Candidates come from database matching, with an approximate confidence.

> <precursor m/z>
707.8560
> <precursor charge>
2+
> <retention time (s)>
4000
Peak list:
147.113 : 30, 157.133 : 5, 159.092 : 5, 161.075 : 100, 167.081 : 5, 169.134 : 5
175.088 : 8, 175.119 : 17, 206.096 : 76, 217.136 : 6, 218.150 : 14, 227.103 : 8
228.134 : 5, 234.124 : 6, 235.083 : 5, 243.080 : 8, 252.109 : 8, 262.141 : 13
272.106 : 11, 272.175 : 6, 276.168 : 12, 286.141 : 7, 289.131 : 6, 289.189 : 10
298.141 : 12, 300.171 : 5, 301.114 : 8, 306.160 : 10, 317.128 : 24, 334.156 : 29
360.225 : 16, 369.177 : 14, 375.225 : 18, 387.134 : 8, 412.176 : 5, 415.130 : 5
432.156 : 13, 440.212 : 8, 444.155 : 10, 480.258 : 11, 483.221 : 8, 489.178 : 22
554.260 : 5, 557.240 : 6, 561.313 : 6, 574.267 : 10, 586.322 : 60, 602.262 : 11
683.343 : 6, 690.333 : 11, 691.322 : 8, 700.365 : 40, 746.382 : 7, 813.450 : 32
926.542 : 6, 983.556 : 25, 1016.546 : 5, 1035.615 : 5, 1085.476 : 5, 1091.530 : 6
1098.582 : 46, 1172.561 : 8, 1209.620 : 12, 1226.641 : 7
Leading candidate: [Carbamidomethyl]-MQDGLINPEAAAK
How sure: 60%
Also possible: M[Carbamidomethyl]QDGLINPEAAAK, 30%
Neutral mass: 1413.697 Da
Labelled peaks under the best match:
y1	147.11
a1	161.08
y2	218.15
int(PE)	227.10
int(IN)	228.13
int(DGL)	286.14
a2	289.13
y3	289.19
int(PEA)	298.14
int(QDG)	301.11
b2	317.13
y4	360.23
int(PEAA)	369.18
b3-NH3	415.13
b3	432.16
int(PEAAA)	440.21
b4	489.18
a5	574.27
y6	586.32
b5	602.26
y7-NH3	683.34
y7	700.37
y8	813.45
y9	926.54
y10	983.56
y11	1098.58
y12-NH3	1209.62
y12	1226.64

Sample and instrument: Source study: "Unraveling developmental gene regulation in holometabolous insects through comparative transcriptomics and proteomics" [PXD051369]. The biological material was derived from Bombyx mori. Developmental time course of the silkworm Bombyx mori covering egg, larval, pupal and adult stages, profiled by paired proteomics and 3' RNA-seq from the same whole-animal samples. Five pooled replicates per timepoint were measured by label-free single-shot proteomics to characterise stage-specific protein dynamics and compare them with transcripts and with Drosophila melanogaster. Conditions of this sample: material: whole animal; time: pupa, day 3 post-pupation; stage: pupa. Proteolysis: trypsin. Fragmentation was carried out by HCD, with Orbitrap Exploris 480 as the instrument.